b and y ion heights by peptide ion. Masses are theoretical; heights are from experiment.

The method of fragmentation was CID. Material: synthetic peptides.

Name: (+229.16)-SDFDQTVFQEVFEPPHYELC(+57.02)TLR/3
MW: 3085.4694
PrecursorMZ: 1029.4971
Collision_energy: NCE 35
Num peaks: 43
432.229 5 b2
546.269 15 y8²⁺
549.281 2 y4
579.298 4 b3
594.795 5 y9²⁺
643.322 62 y10²⁺
662.365 8 y5
694.325 20 b4
707.843 2 y11²⁺
781.377 4 y12²⁺
791.408 10 y6
822.383 10 b5
830.911 4 y13²⁺
895.433 4 y14²⁺
923.431 20 b6
954.471 21 y7
959.462 2 y15²⁺
1067.010 4 b16²⁺
1082.530 3 y17²⁺
1091.530 8 y8
1133.054 1 y18²⁺
1148.542 4 b17²⁺
1169.568 21 b8
1188.583 23 y9
1197.083 2 y19²⁺
1213.063 3 b18²⁺
1254.597 2 y20²⁺
1269.605 4 b19²⁺
1285.636 100 y10
1297.626 9 b9
1328.131 2 y21²⁺
1349.620 8 b20²⁺
1385.645 1 y22²⁺
1400.144 2 b21²⁺
1414.678 13 y11
1426.669 10 b10
1456.686 3 b22²⁺
1525.737 10 b11
1561.747 15 y12
1660.815 3 y13
1672.806 4 b12
1789.858 2 y14
1801.848 17 b13

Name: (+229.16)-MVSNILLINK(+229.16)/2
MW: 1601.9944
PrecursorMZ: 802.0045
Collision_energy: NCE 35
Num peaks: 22
361.211 33 b1
376.276 28 y1
460.279 27 b2
471.831 3 y6²⁺
490.319 69 y2
528.853 2 y7²⁺
547.311 15 b3
572.369 2 y8²⁺
603.403 59 y3
621.903 1 y9²⁺
661.354 40 b4
716.487 59 y4
774.438 100 b5
829.571 74 y5
887.522 67 b6
942.655 20 y6
1000.606 72 b7
1056.698 17 y7
1113.690 45 b8
1143.730 52 y8
1227.733 13 b9
1242.798 28 y9

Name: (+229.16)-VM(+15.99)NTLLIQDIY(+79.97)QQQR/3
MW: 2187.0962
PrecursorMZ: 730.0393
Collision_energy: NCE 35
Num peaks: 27
216.122 2 y3²⁺
303.178 10 y2
329.239 5 b1
401.666 3 y5²⁺
431.236 15 y3
458.208 10 y6²⁺
476.274 7 b2
515.721 75 y7²⁺
559.295 35 y4
579.751 49 y8²⁺
590.317 12 b3
636.293 30 y9²⁺
691.365 35 b4
692.835 25 y10²⁺
749.377 6 y11²⁺
799.901 3 y12²⁺
802.324 68 y5
804.449 40 b5
915.408 27 y6
917.533 74 b6
930.440 9 y14²⁺
1030.617 100 b7
1158.675 38 b8
1271.578 3 y9
1273.702 9 b9
1386.786 3 b10
1629.816 1 b11

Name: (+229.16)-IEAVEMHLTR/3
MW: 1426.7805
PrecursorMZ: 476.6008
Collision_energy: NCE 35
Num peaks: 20
175.119 11 y1
263.658 52 y4²⁺
276.167 30 y2
329.179 68 y5²⁺
343.254 7 b1
389.251 96 y3
393.700 9 y6²⁺
443.234 8 y7²⁺
472.297 5 b2
520.276 33 b7²⁺
526.310 100 y4
543.334 78 b3
576.818 17 b8²⁺
627.342 7 b9²⁺
642.402 71 b4
657.350 45 y5
771.445 92 b5
786.393 28 y6
885.461 2 y7
902.485 35 b6

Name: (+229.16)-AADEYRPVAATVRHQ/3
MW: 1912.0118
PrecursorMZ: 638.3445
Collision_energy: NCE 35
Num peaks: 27
284.135 4 y2
301.207 3 b1
372.244 4 b2
440.236 2 y3
441.251 1 y8²⁺
468.243 39 b6²⁺
487.271 58 b3
489.778 6 y9²⁺
539.305 3 y4
566.303 6 b8²⁺
567.828 6 y10²⁺
601.822 4 b9²⁺
616.314 71 b4
649.360 100 y11²⁺
687.864 8 b11²⁺
711.390 8 y6
713.881 75 y12²⁺
737.399 9 b12²⁺
771.395 3 y13²⁺
779.377 5 b5
782.427 5 y7
806.913 20 y14²⁺
815.449 32 b13²⁺
881.495 5 y8
883.979 2 b14²⁺
935.478 1 b6
978.548 24 y9

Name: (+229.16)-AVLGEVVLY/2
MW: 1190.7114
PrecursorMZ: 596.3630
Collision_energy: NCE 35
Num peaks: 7
295.165 30 y2
394.234 9 y3
400.276 17 b2
699.424 4 b5
798.492 30 b6
897.561 100 b7
1010.645 13 b8

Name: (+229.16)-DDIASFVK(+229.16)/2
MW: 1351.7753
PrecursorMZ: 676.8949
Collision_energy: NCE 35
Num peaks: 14
345.197 30 b1
376.276 54 y1
460.224 100 b2
475.344 23 y2
573.308 35 b3
622.413 20 y3
644.345 30 b4
709.445 31 y4
731.377 16 b5
780.482 43 y5
878.446 17 b6
893.566 60 y6
977.514 25 b7
1008.593 23 y7

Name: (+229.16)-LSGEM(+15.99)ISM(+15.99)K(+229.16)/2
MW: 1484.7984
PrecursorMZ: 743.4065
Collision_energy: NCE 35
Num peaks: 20
343.254 66 b1
362.217 4 y4²⁺
376.276 49 y1
430.286 50 b2
435.735 3 y5²⁺
487.308 12 b3
500.256 9 y6²⁺
523.311 27 y2
572.283 8 y8²⁺
610.343 75 y3
616.350 100 b4
723.427 43 y4
763.386 29 b5
870.463 32 y5
876.470 52 b6
963.502 24 b7
999.505 10 y6
1056.527 31 y7
1110.537 28 b8
1143.559 71 y8